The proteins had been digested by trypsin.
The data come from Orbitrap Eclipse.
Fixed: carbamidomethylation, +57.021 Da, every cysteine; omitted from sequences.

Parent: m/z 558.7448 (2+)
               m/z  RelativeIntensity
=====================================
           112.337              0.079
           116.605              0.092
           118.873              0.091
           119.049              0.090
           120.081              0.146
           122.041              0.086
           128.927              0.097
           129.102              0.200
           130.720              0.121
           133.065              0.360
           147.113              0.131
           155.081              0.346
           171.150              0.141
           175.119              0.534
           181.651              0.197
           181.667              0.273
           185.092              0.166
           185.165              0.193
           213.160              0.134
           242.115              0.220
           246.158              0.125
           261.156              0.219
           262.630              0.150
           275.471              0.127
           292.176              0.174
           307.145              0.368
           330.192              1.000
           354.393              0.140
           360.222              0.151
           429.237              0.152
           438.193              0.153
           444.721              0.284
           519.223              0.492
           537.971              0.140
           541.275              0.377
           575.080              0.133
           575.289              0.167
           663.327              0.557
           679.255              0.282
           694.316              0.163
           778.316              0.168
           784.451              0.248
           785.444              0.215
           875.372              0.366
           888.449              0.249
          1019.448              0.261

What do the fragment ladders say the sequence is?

Precursor m/z = 558.7448, charge = 2+, neutral mass = 1115.475 Da.

y series | from C-terminus | start H2O + H+ (19.018):
y1 147.113: +128.095 = K
y2 307.145: +160.032 = C(+57.02)
y4 519.223: +212.078 = a gap (could be D + P, in either order)
y5 679.255: +160.032 = C(+57.02)
y6 778.316: +99.061 = V
y7 875.372: +97.056 = P
Remaining mass between the last y ion and MH+: 241.11 = residues not identified by this step

The b series is read from the N-terminus and starts from a proton (1.007):
b2 155.081: +154.074 = a gap (could be G + P, in either order)
b3 242.115: +87.034 = S

Together the steps give [gap 154.074]SPVC[gap 212.078]CK, with each open stretch written as its mass.

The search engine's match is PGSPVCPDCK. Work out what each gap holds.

PG accounts for the 154.074 gap (calc. 154.074).
PD accounts for the 212.078 gap (calc. 212.080).
The peptide's calculated mass is 1115.474 Da.

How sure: very strong
Labelled peaks:
147.113,y1 +K
307.145,y2 +C
519.223,y4 +PD
679.255,y5 +C
778.316,y6 +V
875.372,y7 +P
438.193,y7(2+)
1019.448,y9 +GS
155.081,b2 +PG
242.115,b3 +S
129.102,y1-H2O